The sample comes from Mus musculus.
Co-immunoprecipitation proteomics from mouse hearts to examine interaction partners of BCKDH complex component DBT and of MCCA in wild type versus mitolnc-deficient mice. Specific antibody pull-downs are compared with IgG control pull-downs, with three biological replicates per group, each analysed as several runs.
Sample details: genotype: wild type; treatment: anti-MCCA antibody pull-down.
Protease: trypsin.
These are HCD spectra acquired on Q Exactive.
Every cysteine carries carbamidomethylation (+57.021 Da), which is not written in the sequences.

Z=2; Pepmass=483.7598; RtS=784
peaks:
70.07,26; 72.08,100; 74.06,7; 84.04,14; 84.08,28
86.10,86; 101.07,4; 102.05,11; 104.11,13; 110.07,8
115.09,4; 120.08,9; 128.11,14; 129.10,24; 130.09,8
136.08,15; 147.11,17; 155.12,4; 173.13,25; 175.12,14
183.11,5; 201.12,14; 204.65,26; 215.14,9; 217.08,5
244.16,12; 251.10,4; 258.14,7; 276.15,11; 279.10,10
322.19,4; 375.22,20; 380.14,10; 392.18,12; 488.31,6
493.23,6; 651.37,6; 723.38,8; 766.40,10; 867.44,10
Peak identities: [(147.11, "y1"), (276.15, "y2"), (375.22, "y3"), (488.31, "y4"), (651.37, "y5"), (766.40, "y6"), (867.44, "y7"), (201.12, "b2"), (129.10, "y1-H2O"), (130.09, "y1-NH3"), (258.14, "y2-H2O"), (183.11, "b2-H2O"), (173.13, "a2"), (217.08, "internal-TN[Deamidated]"), (251.10, "internal-N[Deamidated]Y-CO"), (279.10, "internal-N[Deamidated]Y"), (380.14, "internal-TN[Deamidated]Y"), (392.18, "internal-N[Deamidated]YI"), (493.23, "internal-TN[Deamidated]YI"), (72.08, "Imm-V"), (74.06, "Imm-T"), (84.04, "Imm-E-H2O"), (84.08, "Imm-K-NH3"), (86.10, "Imm-L/I"), (102.05, "Imm-E"), (136.08, "Imm-Y")]
Peptide: VTN[Deamidated]YIVEK
Est. probability: 99%
PTMs: deamidation on N3
Chemical formula: C44H71N9O15
Intensity explained: 75%
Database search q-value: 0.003
Organism: Mus musculus
Residues whose order the peaks leave open: none